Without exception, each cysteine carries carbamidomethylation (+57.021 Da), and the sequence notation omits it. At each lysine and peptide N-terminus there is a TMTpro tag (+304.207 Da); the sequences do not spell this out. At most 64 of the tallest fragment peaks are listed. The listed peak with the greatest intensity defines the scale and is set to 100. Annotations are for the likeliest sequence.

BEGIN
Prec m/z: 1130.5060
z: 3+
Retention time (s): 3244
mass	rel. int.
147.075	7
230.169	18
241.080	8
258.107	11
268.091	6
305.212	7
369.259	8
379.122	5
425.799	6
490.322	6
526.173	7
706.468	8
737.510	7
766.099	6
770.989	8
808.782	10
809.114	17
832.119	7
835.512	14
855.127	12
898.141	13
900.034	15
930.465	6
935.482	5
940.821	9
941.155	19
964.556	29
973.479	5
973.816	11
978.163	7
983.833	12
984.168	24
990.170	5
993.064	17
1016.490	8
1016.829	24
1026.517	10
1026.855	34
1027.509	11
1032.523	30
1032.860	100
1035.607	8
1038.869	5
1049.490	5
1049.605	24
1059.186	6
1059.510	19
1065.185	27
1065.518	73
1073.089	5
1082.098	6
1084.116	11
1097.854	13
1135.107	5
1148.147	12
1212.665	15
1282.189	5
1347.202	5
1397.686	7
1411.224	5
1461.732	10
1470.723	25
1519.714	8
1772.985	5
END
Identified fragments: 147.075 y1, 737.510 b1, 369.259 b1++, 425.799 b2++, 490.322 b3++, 706.468 b4++, 770.989 b5++, 835.512 b6++, 900.034 b7++, 964.556 b8++, 993.064 b9++, 1049.605 b10++, 258.107 y2-H2O, 1084.116 b11-H3PO4++, 1148.147 b12-H3PO4++, 1212.665 b13-H3PO4++, 305.212 intact tag
Peptide candidates:
#1 KLEKEEEEGIS[Phospho]QES[Phospho]S[Phospho]EEEQ: 98%
Modifications: phosphorylation on S11, phosphorylation on S14 and phosphorylation on S15
Molecular formula: C114[13C]21H223N26[15N]6O61P3
Monoisotopic mass: 3388.5071 Da
Precursor mass error: -3.2 ppm
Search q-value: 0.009
Neutral mass: 3388.496 Da

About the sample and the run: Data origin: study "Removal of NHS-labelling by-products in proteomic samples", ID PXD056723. Species in the dataset: Homo sapiens and Bos taurus. Experimental condition: strain: Expi293; material: cell line tryptic peptides; treatment: pooled quench conditions; extract: phosphopeptide enriched (Zr IMAC); pooled channels: Tris, hydroxylamine, methylamine quench. The protease here was trypsin. Recorded with HCD fragmentation (instrument: Orbitrap Ascend).